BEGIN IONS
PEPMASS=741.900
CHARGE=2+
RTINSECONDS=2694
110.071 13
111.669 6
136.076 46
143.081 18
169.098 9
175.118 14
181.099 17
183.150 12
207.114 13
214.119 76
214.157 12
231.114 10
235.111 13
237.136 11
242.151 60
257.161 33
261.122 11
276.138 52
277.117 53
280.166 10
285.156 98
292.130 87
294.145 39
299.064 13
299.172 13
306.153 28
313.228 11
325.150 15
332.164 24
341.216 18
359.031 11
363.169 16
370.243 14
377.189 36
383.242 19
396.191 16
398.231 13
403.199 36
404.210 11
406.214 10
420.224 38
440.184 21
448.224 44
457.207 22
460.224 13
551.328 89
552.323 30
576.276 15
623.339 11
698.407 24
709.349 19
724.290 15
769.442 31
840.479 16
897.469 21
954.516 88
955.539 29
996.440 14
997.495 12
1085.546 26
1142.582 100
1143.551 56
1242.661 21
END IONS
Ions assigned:
* 110.071 = immonium H
* 214.157 = a3
* 242.151 = b3
* 341.216 = b4
* 383.242 = y3
* 551.328 = y5
* 698.407 = y6
* 769.442 = y7
* 840.479 = y8
* 954.516 = y10
* 1085.546 = y11
* 1142.582 = y12
Interpretation: AGIVGMGGAAFPAHVK
Match confidence: 99%
Also possible: nothing close
Modifications: none
Molecular formula: C67H107N19O17S
Share of listed intensity explained: 28%
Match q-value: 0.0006

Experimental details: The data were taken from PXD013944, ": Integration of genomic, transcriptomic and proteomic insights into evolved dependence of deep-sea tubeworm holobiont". The sample: organism: Paraescarpia echinospica with endosymbiont; material: trophosome; setting: deep-sea cold seep. Enzyme used for proteolysis: trypsin. The mass spectrometer was LTQ Orbitrap.